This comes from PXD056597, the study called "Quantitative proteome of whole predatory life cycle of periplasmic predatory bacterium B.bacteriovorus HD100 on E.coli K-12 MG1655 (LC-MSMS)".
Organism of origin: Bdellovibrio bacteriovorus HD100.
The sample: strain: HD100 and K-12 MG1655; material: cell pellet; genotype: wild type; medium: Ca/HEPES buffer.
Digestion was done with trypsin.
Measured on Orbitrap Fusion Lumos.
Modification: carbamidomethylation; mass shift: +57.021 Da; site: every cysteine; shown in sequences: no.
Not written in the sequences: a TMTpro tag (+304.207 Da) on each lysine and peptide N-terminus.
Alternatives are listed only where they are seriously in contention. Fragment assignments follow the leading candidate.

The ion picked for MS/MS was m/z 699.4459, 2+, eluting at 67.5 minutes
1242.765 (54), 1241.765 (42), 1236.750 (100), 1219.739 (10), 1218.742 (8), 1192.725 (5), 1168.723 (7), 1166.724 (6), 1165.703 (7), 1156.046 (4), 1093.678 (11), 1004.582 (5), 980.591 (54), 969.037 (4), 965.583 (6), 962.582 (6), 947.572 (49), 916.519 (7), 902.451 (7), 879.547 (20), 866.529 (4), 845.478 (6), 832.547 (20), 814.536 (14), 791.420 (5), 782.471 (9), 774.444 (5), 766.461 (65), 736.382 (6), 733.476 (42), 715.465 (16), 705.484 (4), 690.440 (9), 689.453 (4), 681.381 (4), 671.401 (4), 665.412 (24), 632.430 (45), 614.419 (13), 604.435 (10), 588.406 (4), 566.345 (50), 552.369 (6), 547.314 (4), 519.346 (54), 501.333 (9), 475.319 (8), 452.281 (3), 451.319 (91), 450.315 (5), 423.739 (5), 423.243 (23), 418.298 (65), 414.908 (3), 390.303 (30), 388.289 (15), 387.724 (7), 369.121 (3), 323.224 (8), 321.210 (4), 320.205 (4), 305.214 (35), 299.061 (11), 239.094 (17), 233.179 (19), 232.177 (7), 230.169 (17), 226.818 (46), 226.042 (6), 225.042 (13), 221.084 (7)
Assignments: 451.32: y1+; 566.35: y2+; 665.41: y3+; 766.46: y4+; 879.55: y5+; 980.59: y6+; 418.30: b1+; 519.35: b2+; 632.43: b3+; 733.48: b4+; 832.55: b5+; 947.57: b6+; 962.58: y6-H2O+; 501.33: b2-H2O+; 614.42: b3-H2O+; 715.47: b4-H2O+; 814.54: b5-H2O+; 390.30: a1+; 604.44: a3+; 705.48: a4+; 690.44: p-H2O++; 305.21: intact tag
Call: LTITVDK [secure, 99%]
Elemental formula: C51[13C]14H114N10[15N]4O18; Monoisotopic mass: 1396.8787 Da; Precursor mass error: -1.0 ppm; Explained intensity: 56%; Cleavages seen: 6 of 6; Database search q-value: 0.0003; Species: Bdellovibrio bacteriovorus